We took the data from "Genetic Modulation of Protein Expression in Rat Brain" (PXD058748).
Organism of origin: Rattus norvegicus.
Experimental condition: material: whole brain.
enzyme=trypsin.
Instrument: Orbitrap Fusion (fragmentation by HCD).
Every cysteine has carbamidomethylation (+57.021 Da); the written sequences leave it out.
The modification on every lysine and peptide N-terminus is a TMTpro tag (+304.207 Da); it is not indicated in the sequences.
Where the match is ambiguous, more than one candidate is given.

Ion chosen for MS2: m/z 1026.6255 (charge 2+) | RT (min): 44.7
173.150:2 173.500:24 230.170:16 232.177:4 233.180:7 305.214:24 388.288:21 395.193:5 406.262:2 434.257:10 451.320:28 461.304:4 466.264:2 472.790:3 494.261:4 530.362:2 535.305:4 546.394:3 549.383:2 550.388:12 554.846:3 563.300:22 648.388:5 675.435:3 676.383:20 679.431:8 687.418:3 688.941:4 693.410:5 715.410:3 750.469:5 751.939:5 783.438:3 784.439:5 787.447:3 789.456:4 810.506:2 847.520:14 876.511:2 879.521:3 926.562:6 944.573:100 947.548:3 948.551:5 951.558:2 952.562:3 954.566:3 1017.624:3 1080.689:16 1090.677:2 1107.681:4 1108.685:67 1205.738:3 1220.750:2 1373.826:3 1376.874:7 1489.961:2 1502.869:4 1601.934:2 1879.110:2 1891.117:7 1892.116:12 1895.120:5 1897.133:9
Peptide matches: {"EEIKPPAEVK": "99%"}
Mods: only the fixed ones
Mass error: -4.1 ppm
Matched intensity: 70%
Cleavages seen: 9 of 9
Source protein: Neurofilament heavy polypeptide (Nefh, P16884)
Protein positions: 792-801
Neutral mass: 2051.236 Da
Order not fixed by the main ion series: none
Peaks accounted for: 451.320 -> y_1 | 550.388 -> y_2 | 679.431 -> y_3 | 750.469 -> y_4 | 847.520 -> y_5 | 944.573 -> y_6 | 472.790 -> y_6 2+ | 1376.874 -> y_7 | 688.941 -> y_7 2+ | 1489.961 -> y_8 | 434.257 -> b_1 | 563.300 -> b_2 | 676.383 -> b_3 | 1108.685 -> b_4 | 1205.738 -> b_5 | 1373.826 -> b_7 | 687.418 -> b_7 2+ | 1502.869 -> b_8 | 751.939 -> b_8 2+ | 1601.934 -> b_9 | 926.562 -> y_6-H2O | 1090.677 -> b_4-H2O | 406.262 -> a_1 | 535.305 -> a_2 | 648.388 -> a_3 | 1080.689 -> a_4 | 1017.624 -> precursor-H2O 2+ | 395.193 -> int PPAE | 494.261 -> int PPAEV | 530.362 -> int KP | 546.394 -> int IK | 675.435 -> int EIK | 305.214 -> tag ion